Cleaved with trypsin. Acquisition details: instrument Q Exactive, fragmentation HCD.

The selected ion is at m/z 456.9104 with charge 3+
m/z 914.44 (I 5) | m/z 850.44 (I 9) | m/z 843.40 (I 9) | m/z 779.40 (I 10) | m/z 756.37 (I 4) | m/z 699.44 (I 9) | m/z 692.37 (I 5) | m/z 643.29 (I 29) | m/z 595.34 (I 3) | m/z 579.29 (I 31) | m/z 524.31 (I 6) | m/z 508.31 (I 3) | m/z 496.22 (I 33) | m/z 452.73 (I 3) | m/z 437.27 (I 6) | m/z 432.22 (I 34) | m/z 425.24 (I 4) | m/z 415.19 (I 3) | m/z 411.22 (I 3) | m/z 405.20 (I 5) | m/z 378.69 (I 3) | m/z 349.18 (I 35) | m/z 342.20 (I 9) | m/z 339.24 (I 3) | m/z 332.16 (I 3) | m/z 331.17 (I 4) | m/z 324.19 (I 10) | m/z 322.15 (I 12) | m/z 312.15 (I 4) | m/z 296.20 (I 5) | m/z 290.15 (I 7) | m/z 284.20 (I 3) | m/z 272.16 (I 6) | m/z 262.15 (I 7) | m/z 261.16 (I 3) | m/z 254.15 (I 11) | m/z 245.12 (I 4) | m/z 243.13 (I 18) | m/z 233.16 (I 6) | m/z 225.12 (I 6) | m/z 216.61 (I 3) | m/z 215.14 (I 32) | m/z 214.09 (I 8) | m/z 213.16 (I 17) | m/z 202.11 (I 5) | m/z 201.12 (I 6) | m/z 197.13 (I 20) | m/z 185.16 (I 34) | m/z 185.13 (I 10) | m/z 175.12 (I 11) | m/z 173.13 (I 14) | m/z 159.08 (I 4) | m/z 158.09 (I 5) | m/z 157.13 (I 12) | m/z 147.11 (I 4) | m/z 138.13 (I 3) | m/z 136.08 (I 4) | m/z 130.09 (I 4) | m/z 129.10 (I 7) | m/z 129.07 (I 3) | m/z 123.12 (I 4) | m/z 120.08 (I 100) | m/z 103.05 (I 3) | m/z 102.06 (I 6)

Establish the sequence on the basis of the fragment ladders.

In neutral form, the 3+ precursor at m/z 456.9104 has a mass of 1367.709 Da.

y ions: C-terminus first, starting mass water plus a proton (19.018):
y1 175.12: +156.10 = R
y2 262.15: +87.03 = S
y3 349.18: +87.03 = S
y4 496.22: +147.04 = M(+15.99)
y5 643.29: +147.07 = F
y6 756.37: +113.08 = L/I
y7 843.40: +87.03 = S
y8 914.44: +71.04 = A
Step from the last y ion to MH+: 454.28 = an open gap

The b ions, taken from the N-terminus, build up from a proton (1.007):
b2 243.13: +242.12 = a gap that could be E + L/I, or K + N
b3 342.20: +99.07 = V

Between the cleavages of b 342.20 and y 914.44, by the precursor mass: 113.08 = L/I

What the steps support is (242.12 Da)VLASLFM(ox)SSR; they leave the rest open. Any L could be I.

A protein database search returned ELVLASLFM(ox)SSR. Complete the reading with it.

The gap of 242.12 is EL, calculated 242.127.
Its calculated mass is 1367.712 Da, and the precursor gives 1367.709.

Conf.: confident
Fragment matches:
y1 +R	175.12
y2 +S	262.15
y3 +S	349.18
y4 +M(ox)	496.22
y5 +F	643.29
y5++	322.15
y6 +L	756.37
y6++	378.69
y7 +S	843.40
y8 +A	914.44
b2 +EL	243.13
b3 +V	342.20
y1-NH3	158.09
y2-NH3	245.12
y3-H2O	331.17
y3-NH3	332.16
y4-CH4SO	432.22
y5-CH4SO	579.29
y5-CH4SO++	290.15
y6-CH4SO	692.37
y7-CH4SO	779.40
y8-CH4SO	850.44
b2-H2O	225.12
b3-H2O	324.19
b4-H2O	437.27
b5-H2O	508.31
b6-H2O	595.34
a1	102.06
a2	215.14
int. LA-CO	157.13
int. AS	159.08
int. SL-CO	173.13
int. LA	185.13
int. LV-CO	185.16
int. SL	201.12
int. LV	213.16
int. LF-CO	233.16
int. LAS-H2O	254.15
int. LF	261.16
int. LAS	272.16
int. VLA	284.20
imm(F)	120.08